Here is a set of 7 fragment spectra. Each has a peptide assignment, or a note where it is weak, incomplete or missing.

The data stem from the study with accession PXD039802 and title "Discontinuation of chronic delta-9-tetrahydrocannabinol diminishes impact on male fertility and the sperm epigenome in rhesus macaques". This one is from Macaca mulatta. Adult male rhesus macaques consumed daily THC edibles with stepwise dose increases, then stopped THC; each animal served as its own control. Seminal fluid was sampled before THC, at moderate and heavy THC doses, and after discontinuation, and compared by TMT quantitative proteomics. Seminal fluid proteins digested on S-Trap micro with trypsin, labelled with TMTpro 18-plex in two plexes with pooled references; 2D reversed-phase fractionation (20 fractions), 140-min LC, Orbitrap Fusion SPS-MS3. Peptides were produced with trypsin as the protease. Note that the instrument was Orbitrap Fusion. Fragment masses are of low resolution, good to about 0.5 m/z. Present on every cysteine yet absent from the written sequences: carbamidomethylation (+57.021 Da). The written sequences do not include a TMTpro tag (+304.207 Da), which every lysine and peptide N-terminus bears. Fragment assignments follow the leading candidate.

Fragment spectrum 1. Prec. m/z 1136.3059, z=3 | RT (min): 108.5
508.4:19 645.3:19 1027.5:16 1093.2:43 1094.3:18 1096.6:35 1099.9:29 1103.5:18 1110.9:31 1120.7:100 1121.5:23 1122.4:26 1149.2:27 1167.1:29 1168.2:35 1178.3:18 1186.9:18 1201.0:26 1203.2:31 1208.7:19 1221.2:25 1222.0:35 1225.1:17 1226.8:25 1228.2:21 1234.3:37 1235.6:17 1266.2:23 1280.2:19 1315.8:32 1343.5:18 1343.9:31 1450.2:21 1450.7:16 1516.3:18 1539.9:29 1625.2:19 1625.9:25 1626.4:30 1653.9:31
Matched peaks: y2 (508.4) | b4 (645.3) | y7 (1120.7) | y7 iso1 (1121.5) | b18-H2O²⁺ (1234.3) | b21²⁺ (1450.2) | y22²⁺ (1516.3) | b12 (1539.9) | y9 (1653.9)
Peptide: AGPDTNGSQFFITLTKPTWLDGK
Match probability: 75%

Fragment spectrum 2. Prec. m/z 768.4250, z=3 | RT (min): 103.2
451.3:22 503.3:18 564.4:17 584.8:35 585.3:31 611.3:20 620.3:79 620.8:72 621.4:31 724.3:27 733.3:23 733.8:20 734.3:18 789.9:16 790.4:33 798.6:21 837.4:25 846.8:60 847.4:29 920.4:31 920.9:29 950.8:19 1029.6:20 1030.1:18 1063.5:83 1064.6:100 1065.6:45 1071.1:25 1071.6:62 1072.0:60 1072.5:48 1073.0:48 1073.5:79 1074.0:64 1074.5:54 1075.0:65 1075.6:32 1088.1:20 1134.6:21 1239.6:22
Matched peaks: b5²⁺ (503.3) | b6²⁺ (584.8) | y5 (611.3) | b7²⁺ (620.3) | y6 (724.3) | b9²⁺ (733.3) | b10²⁺ (789.9) | y7 (837.4) | b11²⁺ (846.8) | b12²⁺ (920.4) | y9 (1063.5) | b15²⁺ (1064.6) | y10 (1134.6) | b7 (1239.6)
Peptide: RHPYFYAPELLFFAAR as its M+1 isotope
Match probability: 99%
Mods: only the fixed ones; Chemical formula: C107[13C]7H161N25[15N]2O24

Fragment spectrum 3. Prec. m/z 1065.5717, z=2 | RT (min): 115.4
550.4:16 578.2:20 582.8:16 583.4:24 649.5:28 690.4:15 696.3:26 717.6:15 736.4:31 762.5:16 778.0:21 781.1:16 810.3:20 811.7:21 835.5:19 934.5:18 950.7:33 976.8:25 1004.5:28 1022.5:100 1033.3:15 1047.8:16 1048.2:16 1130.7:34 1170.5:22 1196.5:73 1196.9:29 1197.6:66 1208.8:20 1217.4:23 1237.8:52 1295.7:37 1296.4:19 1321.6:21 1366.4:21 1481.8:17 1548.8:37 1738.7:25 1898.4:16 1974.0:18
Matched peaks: b3 (550.4) | b4 (649.5) | y5 (696.3) | b5 (736.4) | y6 (810.3) | b6 (835.5) | b7 (934.5) | y9 (1196.5) | y10 (1295.7) | y12 (1481.8) | b12 (1548.8) | y15 (1738.7)
Peptide: SGTVSVVCLLNNFYPR
Match probability: 99%
Mods: only the fixed ones; Chemical formula: C89[13C]7H153N23[15N]2O27S

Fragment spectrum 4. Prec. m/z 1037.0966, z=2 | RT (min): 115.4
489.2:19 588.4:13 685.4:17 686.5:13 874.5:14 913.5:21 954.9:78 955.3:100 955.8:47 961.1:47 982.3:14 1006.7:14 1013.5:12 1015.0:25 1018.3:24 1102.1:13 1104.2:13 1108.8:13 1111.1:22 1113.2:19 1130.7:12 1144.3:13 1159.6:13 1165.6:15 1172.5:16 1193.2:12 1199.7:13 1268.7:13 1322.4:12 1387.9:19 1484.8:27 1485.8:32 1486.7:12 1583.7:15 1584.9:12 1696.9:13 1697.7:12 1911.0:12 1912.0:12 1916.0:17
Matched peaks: b2 (489.2) | b3 (588.4) | b6 (874.5) | y9 (1013.5) | b8 (1159.6) | y10 (1199.7) | b10 (1387.9) | y13 (1485.8) | y13 iso1 (1486.7)
Peptide: ALVSAQWVVEALQ(deam)TPR
Match probability: 40%
Alternatives: ALVSAQWVVEALQTPR as its M+1 isotope (confidence 30%)
The extra dalton could be deamidation or an isotope peak.

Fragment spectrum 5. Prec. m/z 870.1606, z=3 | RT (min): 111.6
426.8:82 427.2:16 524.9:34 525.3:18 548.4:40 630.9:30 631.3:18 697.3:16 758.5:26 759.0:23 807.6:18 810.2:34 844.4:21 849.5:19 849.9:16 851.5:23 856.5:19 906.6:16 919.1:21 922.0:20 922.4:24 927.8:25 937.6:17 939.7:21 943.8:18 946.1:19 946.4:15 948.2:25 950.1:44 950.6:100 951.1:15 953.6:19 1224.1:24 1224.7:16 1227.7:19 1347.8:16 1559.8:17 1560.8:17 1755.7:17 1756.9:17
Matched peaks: b2²⁺ (426.8) | b4²⁺ (524.9) | b6²⁺ (630.9) | b9²⁺ (758.5) | y7 (807.6) | b10²⁺ (851.5) | y8 (906.6) | y12 (1347.8) | y14 (1559.8) | y14 iso1 (1560.8) | y16 (1755.7) | y16 iso1 (1756.9)
Peptide: KDPVPDLAAWVTNFAAQR as its M+1 isotope
Match probability: 90%
Mods: only the fixed ones; Chemical formula: C107[13C]14H189N27[15N]4O32

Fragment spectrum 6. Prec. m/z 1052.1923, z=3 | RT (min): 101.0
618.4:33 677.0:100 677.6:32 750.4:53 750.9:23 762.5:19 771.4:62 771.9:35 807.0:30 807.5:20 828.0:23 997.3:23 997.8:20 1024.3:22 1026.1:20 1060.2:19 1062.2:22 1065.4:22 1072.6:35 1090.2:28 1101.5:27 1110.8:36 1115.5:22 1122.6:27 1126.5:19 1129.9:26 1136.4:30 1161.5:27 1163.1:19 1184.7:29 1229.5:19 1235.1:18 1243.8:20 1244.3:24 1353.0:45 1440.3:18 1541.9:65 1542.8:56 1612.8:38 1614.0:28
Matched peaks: b10²⁺ (677.0) | b11²⁺ (750.4) | y10²⁺ (771.9) | b12²⁺ (807.0) | b8-H2O (1122.6) | b17²⁺ (1244.3) | b10 (1353.0) | b20²⁺ (1440.3) | b12 (1612.8) | b12 iso1 (1614.0)
Peptide: AQGFTEDSIVFLPQ(deam)TDKCMTEQ
Match probability: 25%
Alternatives: AQGFTEDSIVFLPQTDKCMTEQ(deam) (confidence 20%); AQGFTEDSIVFLPQTDKCMTEQ as its M+1 isotope (confidence 5%)

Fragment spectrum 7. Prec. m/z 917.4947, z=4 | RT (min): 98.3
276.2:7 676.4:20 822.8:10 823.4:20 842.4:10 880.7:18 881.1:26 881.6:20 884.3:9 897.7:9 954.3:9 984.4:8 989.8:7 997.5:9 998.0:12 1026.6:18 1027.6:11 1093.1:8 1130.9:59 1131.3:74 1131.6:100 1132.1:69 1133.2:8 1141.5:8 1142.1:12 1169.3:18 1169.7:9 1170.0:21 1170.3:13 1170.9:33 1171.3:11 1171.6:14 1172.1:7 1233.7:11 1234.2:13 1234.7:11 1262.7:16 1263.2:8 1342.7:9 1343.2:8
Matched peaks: y2 (276.2) | b4 (676.4) | y19³⁺ (822.8) | b5 (823.4) | b19³⁺ (881.1) | b14²⁺ (884.3) | y23³⁺ (997.5) | y8 (1026.6) | y8 iso1 (1027.6) | y16²⁺ (1093.1) | b25³⁺ (1131.3) | y9 (1141.5) | y17²⁺ (1142.1) | y19²⁺ (1234.2) | b17²⁺ (1234.7) | y20²⁺ (1262.7) | b18²⁺ (1263.2) | y21²⁺ (1342.7)
Peptide: SQGVFCCGPSPLTAIRKGDIFIVYDTR as its M+1 isotope
Match probability: 90%
Mods: only the fixed ones; Chemical formula: C151[13C]14H263N39[15N]4O46S2